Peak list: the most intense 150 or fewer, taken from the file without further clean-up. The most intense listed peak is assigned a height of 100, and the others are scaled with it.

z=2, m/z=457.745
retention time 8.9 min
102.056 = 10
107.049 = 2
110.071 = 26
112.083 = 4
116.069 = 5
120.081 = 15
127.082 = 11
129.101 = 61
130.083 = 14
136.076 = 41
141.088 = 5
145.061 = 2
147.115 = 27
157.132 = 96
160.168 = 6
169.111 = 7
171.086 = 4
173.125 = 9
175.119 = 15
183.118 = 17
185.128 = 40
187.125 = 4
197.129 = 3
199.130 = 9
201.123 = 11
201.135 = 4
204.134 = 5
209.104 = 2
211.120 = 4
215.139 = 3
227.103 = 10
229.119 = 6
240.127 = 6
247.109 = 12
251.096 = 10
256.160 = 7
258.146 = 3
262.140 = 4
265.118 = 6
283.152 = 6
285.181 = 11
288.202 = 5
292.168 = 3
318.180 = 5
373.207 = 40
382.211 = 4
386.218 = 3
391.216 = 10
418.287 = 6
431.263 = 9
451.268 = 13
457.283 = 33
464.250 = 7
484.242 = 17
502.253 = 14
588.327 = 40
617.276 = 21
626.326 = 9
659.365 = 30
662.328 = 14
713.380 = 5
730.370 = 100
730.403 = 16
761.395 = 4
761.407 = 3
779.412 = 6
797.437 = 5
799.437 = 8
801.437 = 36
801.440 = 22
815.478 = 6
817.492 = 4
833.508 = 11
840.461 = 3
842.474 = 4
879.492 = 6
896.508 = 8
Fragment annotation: y1 +K at 147.12; y3 +PE at 373.21; y4 +E at 502.25; y5 +D at 617.28; y6 +L at 730.37; b2 +AI at 185.13; y1-H2O at 129.10; y2-H2O at 258.15; y4-H2O at 484.24; a2 at 157.13; imm(E) at 102.06
Rank 1: AILDEPEK (0.99)
Mods: none; Molecular formula: C40H67N9O15; Calculated mass: 913.4757 Da; Peptide ends: one end was not made by the enzyme; Order taken from the database: A1-I2, P6-E7

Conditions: Enzymatic digestion was performed using trypsin.